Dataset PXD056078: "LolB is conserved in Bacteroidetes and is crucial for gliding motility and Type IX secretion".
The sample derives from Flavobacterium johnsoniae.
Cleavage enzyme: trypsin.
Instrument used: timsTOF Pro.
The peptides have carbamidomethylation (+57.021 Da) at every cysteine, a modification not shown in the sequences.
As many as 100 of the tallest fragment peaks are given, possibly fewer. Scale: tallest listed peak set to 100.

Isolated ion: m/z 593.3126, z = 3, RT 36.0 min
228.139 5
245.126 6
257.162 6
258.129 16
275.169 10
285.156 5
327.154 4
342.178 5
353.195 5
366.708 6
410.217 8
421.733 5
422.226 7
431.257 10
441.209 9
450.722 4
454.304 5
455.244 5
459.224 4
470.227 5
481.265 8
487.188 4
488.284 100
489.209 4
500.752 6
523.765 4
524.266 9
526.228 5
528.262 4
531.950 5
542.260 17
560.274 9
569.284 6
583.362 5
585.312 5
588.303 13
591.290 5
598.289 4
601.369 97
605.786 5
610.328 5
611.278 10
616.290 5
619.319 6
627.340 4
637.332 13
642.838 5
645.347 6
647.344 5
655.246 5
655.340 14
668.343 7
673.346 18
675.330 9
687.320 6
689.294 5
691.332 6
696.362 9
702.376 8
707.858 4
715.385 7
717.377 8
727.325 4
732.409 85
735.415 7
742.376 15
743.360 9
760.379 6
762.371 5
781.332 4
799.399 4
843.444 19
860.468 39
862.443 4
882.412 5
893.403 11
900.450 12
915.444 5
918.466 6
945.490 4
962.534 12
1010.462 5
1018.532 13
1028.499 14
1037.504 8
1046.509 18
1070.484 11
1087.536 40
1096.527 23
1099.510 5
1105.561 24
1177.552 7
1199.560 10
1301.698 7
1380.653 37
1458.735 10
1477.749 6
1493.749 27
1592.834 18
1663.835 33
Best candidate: GGGLSSTISGTQMLGGVQK
Confidence in the match: confident, 99%
Formula: C73H128N22O27S
Theoretical neutral mass: 1776.9040 Da
Precursor error: +6.7 ppm
Backbone bonds with an ion: 12 of 18
Order not fixed by the main ion series: G1-L4, G16-V17, Q18-K19
Peak annotations: 257.162: y2-H2O+, 275.169: y2+, 285.156: b4+, 342.178: internal GGVQ, 366.708: y7++, 422.226: y8-NH3++, 431.257: y4+, 441.209: b6-H2O+, 459.224: b6+, 481.265: y9++, 488.284: y5+, 542.260: b7-H2O+, 560.274: b7+, 601.369: y6+, 655.340: b8-H2O+, 673.346: b8+, 715.385: y7-NH3+, 732.409: y7+, 742.376: b9-H2O+, 760.379: b9+, 799.399: b10-H2O+, 843.444: y8-NH3+, 860.468: y8+, 900.450: b11-H2O+, 918.466: b11+, 1018.532: y10+, 1028.499: b12-H2O+, 1046.509: b12+, 1087.536: y11-H2O+, 1105.561: y11+, 1177.552: b13+, 1301.698: y13-H2O+, 1493.749: y15+